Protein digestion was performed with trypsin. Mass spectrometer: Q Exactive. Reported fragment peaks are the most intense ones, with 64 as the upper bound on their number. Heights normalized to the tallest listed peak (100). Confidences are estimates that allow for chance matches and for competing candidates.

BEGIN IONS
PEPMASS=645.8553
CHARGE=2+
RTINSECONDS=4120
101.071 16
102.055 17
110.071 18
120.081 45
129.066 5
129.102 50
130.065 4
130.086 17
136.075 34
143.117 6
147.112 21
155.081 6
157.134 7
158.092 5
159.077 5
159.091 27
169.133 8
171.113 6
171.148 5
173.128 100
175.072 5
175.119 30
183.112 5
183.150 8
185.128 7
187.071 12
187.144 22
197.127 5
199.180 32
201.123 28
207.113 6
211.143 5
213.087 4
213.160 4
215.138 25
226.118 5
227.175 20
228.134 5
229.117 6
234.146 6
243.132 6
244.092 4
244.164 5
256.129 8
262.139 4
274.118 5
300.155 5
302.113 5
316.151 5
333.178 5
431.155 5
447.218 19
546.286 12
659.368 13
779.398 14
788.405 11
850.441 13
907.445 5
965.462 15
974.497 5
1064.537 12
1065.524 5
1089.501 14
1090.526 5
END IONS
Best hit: LLVDASFSPVSR (fairly confident, 90%)
Calculated monoisotopic mass: 1289.6980 Da
Matched intensity: 22%
Backbone bonds with an ion: 5 of 11
Neutral mass: 1289.696 Da
What each peak is:
* 120.081 = F immonium
* 199.180 = a2+
* 175.119 = y1+
* 227.175 = b2+
* 965.462 = y9+
* 779.398 = y7+
* 850.441 = y8+
* 1064.537 = y10+
* 158.092 = y1-NH3+